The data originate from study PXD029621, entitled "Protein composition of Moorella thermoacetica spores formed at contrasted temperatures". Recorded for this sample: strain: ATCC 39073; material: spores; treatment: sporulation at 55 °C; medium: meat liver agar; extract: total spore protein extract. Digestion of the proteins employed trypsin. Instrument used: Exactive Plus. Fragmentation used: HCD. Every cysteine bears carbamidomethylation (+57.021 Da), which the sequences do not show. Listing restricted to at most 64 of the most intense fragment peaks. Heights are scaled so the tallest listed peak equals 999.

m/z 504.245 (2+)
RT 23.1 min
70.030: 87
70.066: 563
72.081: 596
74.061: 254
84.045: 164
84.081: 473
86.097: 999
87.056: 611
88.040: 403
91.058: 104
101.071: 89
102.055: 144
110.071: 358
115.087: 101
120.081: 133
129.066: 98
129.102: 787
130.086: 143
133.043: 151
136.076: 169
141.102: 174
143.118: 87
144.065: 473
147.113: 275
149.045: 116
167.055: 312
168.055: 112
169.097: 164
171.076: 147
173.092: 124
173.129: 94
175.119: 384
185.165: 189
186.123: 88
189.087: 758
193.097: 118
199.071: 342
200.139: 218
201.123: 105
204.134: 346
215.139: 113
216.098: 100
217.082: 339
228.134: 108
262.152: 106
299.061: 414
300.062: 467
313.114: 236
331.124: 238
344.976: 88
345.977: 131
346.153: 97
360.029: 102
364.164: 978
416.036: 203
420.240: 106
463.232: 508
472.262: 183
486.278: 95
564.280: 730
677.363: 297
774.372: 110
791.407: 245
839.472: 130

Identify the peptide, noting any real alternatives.
TDNILEM[Oxidation]R
Posterior probability: 99%

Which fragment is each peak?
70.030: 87 n/a
70.066: 563 n/a
72.081: 596 n/a
74.061: 254 a1
84.045: 164 imm. E-H2O
84.081: 473 n/a
86.097: 999 imm. L/I
87.056: 611 imm. N
88.040: 403 imm. D
91.058: 104 n/a
101.071: 89 n/a
102.055: 144 imm. E
110.071: 358 n/a
115.087: 101 n/a
120.081: 133 n/a
129.066: 98 n/a
129.102: 787 n/a
130.086: 143 n/a
133.043: 151 n/a
136.076: 169 n/a
141.102: 174 n/a
143.118: 87 n/a
144.065: 473 n/a
147.113: 275 n/a
149.045: 116 n/a
167.055: 312 n/a
168.055: 112 n/a
169.097: 164 n/a
171.076: 147 n/a
173.092: 124 n/a
173.129: 94 n/a
175.119: 384 y1
185.165: 189 n/a
186.123: 88 n/a
189.087: 758 a2
193.097: 118 n/a
199.071: 342 b2-H2O
200.139: 218 n/a
201.123: 105 n/a
204.134: 346 n/a
215.139: 113 n/a
216.098: 100 n/a
217.082: 339 b2
228.134: 108 n/a
262.152: 106 n/a
299.061: 414 n/a
300.062: 467 n/a
313.114: 236 b3-H2O
331.124: 238 b3
344.976: 88 n/a
345.977: 131 n/a
346.153: 97 n/a
360.029: 102 n/a
364.164: 978 n/a
416.036: 203 n/a
420.240: 106 n/a
463.232: 508 n/a
472.262: 183 n/a
486.278: 95 n/a
564.280: 730 y4
677.363: 297 y5
774.372: 110 y6-NH3
791.407: 245 y6
839.472: 130 n/a

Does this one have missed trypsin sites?
None present.